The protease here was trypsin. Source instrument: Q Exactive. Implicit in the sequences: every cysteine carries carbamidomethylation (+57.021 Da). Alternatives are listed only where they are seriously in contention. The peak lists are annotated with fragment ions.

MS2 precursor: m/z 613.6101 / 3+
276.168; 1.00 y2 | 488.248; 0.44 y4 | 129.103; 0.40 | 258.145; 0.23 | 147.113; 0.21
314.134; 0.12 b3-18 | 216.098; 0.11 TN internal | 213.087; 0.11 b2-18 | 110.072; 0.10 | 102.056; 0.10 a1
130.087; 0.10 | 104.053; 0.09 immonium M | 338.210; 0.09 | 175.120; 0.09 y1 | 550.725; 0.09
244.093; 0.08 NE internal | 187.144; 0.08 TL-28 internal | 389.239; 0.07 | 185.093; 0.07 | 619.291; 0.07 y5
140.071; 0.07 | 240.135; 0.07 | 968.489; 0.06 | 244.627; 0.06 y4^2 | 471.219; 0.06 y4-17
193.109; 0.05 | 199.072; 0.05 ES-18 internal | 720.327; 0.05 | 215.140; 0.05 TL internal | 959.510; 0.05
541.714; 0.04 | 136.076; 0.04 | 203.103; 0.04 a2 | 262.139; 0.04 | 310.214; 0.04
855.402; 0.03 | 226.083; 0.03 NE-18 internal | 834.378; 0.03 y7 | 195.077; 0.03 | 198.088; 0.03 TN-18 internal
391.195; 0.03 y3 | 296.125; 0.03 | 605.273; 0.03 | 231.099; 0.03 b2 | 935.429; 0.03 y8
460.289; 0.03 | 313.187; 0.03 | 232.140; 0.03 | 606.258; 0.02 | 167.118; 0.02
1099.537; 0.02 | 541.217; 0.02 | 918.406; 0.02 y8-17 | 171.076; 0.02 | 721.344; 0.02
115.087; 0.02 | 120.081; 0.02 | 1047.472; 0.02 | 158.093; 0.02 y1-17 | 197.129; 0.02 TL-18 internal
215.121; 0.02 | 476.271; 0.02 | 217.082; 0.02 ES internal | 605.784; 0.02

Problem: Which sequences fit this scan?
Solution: ETTLNESETNTMPDTR
Match probability: 99%

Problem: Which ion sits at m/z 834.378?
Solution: What appears at m/z 834.378 is y7, namely the last 7 residues (NTMPDTR), charge 1+.